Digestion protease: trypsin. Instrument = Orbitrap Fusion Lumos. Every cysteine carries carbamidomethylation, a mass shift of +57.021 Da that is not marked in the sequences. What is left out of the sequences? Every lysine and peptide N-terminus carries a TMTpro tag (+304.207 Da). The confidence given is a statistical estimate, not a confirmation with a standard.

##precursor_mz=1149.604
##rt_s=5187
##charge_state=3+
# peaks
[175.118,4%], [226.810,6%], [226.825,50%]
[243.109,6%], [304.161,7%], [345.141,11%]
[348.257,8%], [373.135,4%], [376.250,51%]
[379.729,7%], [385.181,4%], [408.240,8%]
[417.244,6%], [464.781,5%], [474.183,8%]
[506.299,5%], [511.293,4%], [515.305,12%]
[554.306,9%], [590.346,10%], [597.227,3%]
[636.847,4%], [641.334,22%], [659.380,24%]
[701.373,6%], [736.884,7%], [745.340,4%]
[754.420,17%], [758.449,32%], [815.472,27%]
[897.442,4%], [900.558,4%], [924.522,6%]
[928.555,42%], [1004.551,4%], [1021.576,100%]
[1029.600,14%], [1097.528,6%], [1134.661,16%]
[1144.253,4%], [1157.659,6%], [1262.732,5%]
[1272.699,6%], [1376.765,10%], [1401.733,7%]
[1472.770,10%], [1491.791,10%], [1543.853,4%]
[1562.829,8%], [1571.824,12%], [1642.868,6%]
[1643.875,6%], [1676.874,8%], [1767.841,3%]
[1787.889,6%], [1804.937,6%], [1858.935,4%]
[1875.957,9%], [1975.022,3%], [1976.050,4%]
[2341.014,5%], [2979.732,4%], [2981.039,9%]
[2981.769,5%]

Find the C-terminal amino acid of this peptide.
R = arginine.

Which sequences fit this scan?
APWVGITQDEAVAQNADNQLPGIISHIER
Certainty: firm

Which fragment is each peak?
m/z 175.118: y1
m/z 304.161: y2
m/z 417.244: y3
m/z 554.306: y4
m/z 641.334: y5
m/z 754.420: y6
m/z 924.522: y8
m/z 1021.576: y9
m/z 511.293: y9^2
m/z 1134.661: y10
m/z 1262.732: y11
m/z 1376.765: y12
m/z 1491.791: y13
m/z 1562.829: y14
m/z 1676.874: y15
m/z 1804.937: y16
m/z 1875.957: y17
m/z 1975.022: y18
m/z 376.250: b1
m/z 659.380: b3
m/z 758.449: b4
m/z 815.472: b5
m/z 928.555: b6
m/z 1029.600: b7
m/z 1157.659: b8
m/z 1272.699: b9
m/z 1401.733: b10
m/z 1472.770: b11
m/z 1571.824: b12
m/z 1642.868: b13
m/z 1004.551: y9-NH3
m/z 1787.889: y16-NH3
m/z 1858.935: y17-NH3
m/z 348.257: a1
m/z 900.558: a6
m/z 243.109: internal QN
m/z 345.141: internal TQD
m/z 373.135: internal QDE
m/z 385.181: internal AQNA
m/z 474.183: internal TQDE
m/z 1643.875: b13 M+1

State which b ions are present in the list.
b1, b3, b4, b5, b6, b7, b8, b9, b10, b11, b12 and b13.

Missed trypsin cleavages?
Count: 0.